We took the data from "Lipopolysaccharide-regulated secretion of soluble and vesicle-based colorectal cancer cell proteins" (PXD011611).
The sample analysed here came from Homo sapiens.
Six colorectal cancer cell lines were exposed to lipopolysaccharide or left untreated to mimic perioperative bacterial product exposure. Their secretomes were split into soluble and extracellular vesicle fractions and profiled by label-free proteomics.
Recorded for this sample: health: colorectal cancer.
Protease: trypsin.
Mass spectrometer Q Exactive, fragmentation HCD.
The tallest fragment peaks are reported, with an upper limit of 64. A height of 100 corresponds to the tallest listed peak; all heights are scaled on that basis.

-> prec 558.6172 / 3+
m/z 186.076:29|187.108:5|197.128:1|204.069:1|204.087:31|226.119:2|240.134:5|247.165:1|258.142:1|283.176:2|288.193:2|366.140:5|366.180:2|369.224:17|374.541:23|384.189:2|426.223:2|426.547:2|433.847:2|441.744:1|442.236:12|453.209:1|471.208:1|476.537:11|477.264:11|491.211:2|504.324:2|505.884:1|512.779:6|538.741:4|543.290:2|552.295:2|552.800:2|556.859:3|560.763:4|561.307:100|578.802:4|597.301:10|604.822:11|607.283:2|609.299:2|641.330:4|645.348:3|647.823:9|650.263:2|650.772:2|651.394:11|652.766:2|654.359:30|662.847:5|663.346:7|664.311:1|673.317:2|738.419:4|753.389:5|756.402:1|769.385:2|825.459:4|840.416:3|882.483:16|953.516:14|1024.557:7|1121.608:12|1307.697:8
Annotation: y9 2+ 477.264, b5-H2O 543.290, b5 561.307, y12-H2O 2+ 641.330, y6 654.359, y8 840.416, y9 953.516
Candidates, best first:
* FQVVSC(cam)IEGEPGPVR [possible, 55%]
Measured neutral mass: 1672.830 Da